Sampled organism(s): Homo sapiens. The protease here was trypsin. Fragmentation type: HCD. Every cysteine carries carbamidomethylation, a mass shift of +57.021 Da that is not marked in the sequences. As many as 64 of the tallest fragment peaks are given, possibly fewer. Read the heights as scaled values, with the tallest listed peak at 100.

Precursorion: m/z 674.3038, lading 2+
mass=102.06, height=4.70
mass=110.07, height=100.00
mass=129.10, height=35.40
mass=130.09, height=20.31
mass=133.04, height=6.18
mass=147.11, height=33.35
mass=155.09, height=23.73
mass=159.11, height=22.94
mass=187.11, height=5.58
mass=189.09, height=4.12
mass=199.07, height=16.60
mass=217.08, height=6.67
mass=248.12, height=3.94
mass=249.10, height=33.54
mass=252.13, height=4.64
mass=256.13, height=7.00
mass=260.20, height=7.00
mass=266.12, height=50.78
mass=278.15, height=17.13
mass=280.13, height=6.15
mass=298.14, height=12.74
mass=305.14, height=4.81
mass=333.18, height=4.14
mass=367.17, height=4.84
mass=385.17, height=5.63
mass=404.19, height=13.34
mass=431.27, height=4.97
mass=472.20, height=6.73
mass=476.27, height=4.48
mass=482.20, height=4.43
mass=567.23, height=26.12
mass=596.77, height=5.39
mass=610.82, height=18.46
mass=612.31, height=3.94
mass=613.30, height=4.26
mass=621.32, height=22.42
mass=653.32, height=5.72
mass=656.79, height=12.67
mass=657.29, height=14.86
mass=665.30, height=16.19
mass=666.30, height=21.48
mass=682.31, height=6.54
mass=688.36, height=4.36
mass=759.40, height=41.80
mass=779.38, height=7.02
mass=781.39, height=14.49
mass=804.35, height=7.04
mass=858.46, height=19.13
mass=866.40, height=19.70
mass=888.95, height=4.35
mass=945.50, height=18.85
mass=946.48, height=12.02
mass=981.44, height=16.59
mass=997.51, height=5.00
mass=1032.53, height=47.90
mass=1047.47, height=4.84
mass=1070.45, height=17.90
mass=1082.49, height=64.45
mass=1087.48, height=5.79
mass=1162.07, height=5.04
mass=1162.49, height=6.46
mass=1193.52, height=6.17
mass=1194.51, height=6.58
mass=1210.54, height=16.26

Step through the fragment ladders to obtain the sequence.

The neutral mass of the precursor (m/z 674.3038, 2+) is 1346.593 Da.

y series, reading in from the C-terminus, initial value water plus a proton (19.018):
y1 147.11: +128.09 = K
y2 278.15: +131.04 = M
y4 567.23: +289.08 = a gap that could be C(+57.02) + E
y5 666.30: +99.07 = V
y6 779.38: +113.08 = L/I
y7 866.40: +87.02 = S
y8 981.44: +115.04 = D
y9 1082.49: +101.05 = T
y10 1210.54: +128.05 = Q
The last y ion falls 137.06 short of MH+, which corresponds to H

b ladder as read from the N-terminus, with a proton (1.007) as the base:
b2 266.12: +265.11 = a gap that could be H + Q
b3 367.17: +101.05 = T
b4 482.20: +115.03 = D
b6 682.31: +200.11 = a gap that could be L/I + S, or T + V
b7 781.39: +99.08 = V
b9 1070.45: +289.06 = a gap that could be C(+57.02) + E
End of the b ladder to MH+ - H2O: 259.14 = a gap that could be K + M

These steps get as far as HQTDSLV[gap 289.06]MK, leaving the gaps open. Leu and Ile weigh the same, so both are written L.

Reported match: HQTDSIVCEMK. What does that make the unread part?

C[+57.0215]E accounts for the 289.06 gap (calc. 289.073).
Peptide mass: 1346.596 Da (calculated).

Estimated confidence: 0.99
Fragment assignments: 110.07 [imm(H)] | 1082.49 [y9] | 266.12 [b2] | 129.10 [y1-H2O] | 249.10 [b2-NH3] | 147.11 [y1] | 567.23 [y4] | 666.30 [y5] | 130.09 [y1-NH3] | 866.40 [y7] | 1070.45 [b9] | 278.15 [y2] | 199.07 [internal-TD-H2O] | 981.44 [y8] | 1210.54 [y10] | 665.30 [precursor-H2O++] | 781.39 [b7] | 779.38 [y6] | 217.08 [internal-TD] | 1194.51 [y10-NH3 iso1] | 682.31 [b6] | 133.04 [imm(C(cam))] | 1193.52 [y10-NH3] | 596.77 [y10-H2O++] | 367.17 [b3] | 102.06 [imm(E)] | 482.20 [b4] | 189.09 [internal-TD-CO] | 248.12 [b2-H2O]